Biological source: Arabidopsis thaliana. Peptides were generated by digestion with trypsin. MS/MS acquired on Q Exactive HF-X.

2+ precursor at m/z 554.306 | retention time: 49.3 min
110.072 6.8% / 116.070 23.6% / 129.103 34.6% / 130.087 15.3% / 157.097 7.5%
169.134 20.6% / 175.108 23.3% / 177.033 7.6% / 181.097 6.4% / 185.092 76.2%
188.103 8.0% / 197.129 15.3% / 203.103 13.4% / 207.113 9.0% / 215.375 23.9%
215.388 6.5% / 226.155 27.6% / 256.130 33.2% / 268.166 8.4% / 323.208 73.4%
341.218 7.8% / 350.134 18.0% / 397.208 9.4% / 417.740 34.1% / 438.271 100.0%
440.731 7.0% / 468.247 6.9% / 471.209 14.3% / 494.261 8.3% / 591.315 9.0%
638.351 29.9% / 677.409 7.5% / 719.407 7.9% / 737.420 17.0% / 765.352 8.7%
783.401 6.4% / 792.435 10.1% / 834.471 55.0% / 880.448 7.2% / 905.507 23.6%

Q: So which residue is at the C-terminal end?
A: Proline, symbol P.

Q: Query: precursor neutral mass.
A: 1106.597 Da, from (m/z − 1.00728) × 2.

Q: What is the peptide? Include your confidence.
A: TTAPVAEPPKP
Chance of being right: 0.99

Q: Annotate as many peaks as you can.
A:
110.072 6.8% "n/a" / 116.070 23.6% "y1" / 129.103 34.6% "n/a" / 130.087 15.3% "n/a" / 157.097 7.5% "n/a"
169.134 20.6% "int. PV-CO" / 175.108 23.3% "a2" / 177.033 7.6% "n/a" / 181.097 6.4% "n/a" / 185.092 76.2% "b2-H2O"
188.103 8.0% "n/a" / 197.129 15.3% "int. PV" / 203.103 13.4% "b2" / 207.113 9.0% "n/a" / 215.375 23.9% "n/a"
215.388 6.5% "n/a" / 226.155 27.6% "y2-H2O" / 256.130 33.2% "b3-H2O" / 268.166 8.4% "int. APV" / 323.208 73.4% "y3-H2O"
341.218 7.8% "y3" / 350.134 18.0% "n/a" / 397.208 9.4% "int. PVAE" / 417.740 34.1% "y8^2" / 438.271 100.0% "y4"
440.731 7.0% "n/a" / 468.247 6.9% "n/a" / 471.209 14.3% "n/a" / 494.261 8.3% "int. PVAEP" / 591.315 9.0% "int. PVAEPP"
638.351 29.9% "y6" / 677.409 7.5% "n/a" / 719.407 7.9% "y7-H2O" / 737.420 17.0% "y7" / 765.352 8.7% "n/a"
783.401 6.4% "n/a" / 792.435 10.1% "n/a" / 834.471 55.0% "y8" / 880.448 7.2% "n/a" / 905.507 23.6% "y9"

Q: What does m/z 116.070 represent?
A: mz=116.070; ion=y1; description=the last residue (P), charge 1+

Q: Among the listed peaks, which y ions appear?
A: y1, y3, y4, y6, y7, y8 and y9.

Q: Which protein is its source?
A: Plasma membrane-associated cation-binding protein 1 (PCAP1, Q96262), residues 215 to 225 (shared; other genes: 3).